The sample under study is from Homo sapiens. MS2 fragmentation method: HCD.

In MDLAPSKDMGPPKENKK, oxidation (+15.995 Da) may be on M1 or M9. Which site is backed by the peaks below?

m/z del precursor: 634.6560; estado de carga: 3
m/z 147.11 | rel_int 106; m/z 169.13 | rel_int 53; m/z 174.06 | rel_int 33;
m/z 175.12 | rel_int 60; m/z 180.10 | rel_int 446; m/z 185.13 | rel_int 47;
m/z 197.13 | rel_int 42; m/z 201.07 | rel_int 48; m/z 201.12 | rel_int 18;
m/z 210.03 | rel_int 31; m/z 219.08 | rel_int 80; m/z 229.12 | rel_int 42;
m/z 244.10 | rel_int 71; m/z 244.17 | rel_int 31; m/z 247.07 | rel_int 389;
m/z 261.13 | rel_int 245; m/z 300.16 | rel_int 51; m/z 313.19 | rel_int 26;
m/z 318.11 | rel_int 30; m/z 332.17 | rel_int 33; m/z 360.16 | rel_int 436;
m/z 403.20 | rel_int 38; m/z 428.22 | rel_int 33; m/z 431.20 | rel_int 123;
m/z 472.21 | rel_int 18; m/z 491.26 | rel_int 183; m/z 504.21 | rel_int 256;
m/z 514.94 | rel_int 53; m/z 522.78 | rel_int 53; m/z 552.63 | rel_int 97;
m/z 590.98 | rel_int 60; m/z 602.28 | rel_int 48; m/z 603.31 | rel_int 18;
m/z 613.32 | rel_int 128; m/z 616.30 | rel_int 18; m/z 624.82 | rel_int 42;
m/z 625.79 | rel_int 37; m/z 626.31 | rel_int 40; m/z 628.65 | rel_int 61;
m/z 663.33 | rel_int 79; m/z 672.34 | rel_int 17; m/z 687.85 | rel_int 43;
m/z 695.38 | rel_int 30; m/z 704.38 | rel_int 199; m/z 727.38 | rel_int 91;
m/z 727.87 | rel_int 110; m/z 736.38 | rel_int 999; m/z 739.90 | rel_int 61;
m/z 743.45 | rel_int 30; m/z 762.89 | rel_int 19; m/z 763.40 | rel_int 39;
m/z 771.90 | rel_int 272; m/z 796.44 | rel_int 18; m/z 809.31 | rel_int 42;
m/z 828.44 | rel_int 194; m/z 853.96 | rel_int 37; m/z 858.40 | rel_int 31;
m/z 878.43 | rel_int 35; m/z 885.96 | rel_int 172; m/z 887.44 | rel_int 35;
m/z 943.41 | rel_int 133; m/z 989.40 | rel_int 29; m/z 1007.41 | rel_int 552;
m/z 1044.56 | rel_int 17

Localized to M9: MDLAPSKDM(ox)GPPKENKK. M9 accounts for b2 at 247.07, b3 at 360.16 and y13++ at 736.38, which M1 cannot do.

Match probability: 99%
Explained peaks: {"147.11": "y1", "185.13": "int LA", "201.12": "int DL-CO", "219.08": "a2", "229.12": "int DL", "247.07": "b2", "300.16": "int DLA", "313.19": "int PSK", "332.17": "a3", "360.16": "b3", "403.20": "a4", "431.20": "b4", "514.94": "y14+++", "522.78": "y9++", "552.63": "y15+++", "590.98": "y16+++", "613.32": "parent-CH4SO+++", "628.65": "parent-H2O+++", "687.85": "y12++", "704.38": "y13-CH4SO++", "727.38": "y13-H2O++", "727.87": "y13-NH3++", "736.38": "y13++", "739.90": "y14-CH4SO++", "743.45": "y6", "762.89": "y14-H2O++", "763.40": "y14-NH3++", "771.90": "y14++", "796.44": "y15-CH4SO++", "828.44": "y15++", "853.96": "y16-CH4SO++", "858.40": "b8", "878.43": "b16++", "885.96": "y16++", "1044.56": "y9"}